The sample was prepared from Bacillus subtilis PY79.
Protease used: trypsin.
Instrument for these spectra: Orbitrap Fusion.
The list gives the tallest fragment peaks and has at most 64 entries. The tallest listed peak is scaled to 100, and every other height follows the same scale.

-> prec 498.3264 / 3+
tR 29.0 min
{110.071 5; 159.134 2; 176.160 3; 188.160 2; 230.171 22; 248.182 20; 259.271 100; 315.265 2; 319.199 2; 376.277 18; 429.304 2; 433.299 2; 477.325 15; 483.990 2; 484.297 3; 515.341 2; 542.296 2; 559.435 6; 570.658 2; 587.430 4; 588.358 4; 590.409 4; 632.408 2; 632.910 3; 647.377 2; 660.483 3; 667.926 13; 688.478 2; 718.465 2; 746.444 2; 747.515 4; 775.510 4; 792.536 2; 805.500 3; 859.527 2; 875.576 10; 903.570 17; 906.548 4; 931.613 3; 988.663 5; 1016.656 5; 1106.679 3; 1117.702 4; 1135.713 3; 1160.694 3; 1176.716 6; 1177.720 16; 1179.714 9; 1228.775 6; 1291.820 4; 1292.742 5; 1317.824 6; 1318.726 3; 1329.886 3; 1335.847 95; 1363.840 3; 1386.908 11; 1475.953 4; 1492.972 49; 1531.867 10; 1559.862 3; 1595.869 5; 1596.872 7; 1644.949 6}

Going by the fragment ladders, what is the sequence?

The precursor at m/z 498.3264, charge 3+, has a neutral mass of 1491.957 Da.

y ions, from the C-terminus, starting at water plus a proton (19.018):
y1 376.277: +357.259 = K(+229.16)
y2 477.325: +101.048 = T
y3 590.409: +113.084 = L/I
y4 718.465: +128.056 = Q
y5 805.500: +87.035 = S
y6 906.548: +101.048 = T
End of the y ladder to MH+: 586.42 = K(+229.16) with the terminal +229.16

b fragments, read from the N-terminus, starting with one proton (1.007):
b1 587.430: +586.423 = K(+229.16) with the terminal +229.16
b2 688.478: +101.048 = T
b3 775.510: +87.032 = S
b4 903.570: +128.060 = Q
b5 1016.656: +113.086 = L/I
b6 1117.702: +101.046 = T
From the final b ion to the whole peptide (MH+ minus water): 357.25 = K(+229.16)

The peptide comes out as (+229.16)-K(+229.16)TSQITK(+229.16), calculated mass 1491.959 Da. The mass differences alone cannot distinguish L from I.

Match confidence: confident, 99%
Annotated peaks: 230.171 is intact tag | 376.277 is y1 | 477.325 is y2 | 559.435 is a1 | 587.430 is b1 | 590.409 is y3 | 660.483 is a2 | 688.478 is b2 | 718.465 is y4 | 747.515 is a3 | 775.510 is b3 | 805.500 is y5 | 875.576 is a4 | 903.570 is b4 | 906.548 is y6 | 988.663 is a5 | 1016.656 is b5 | 1117.702 is b6 | 1492.972 is p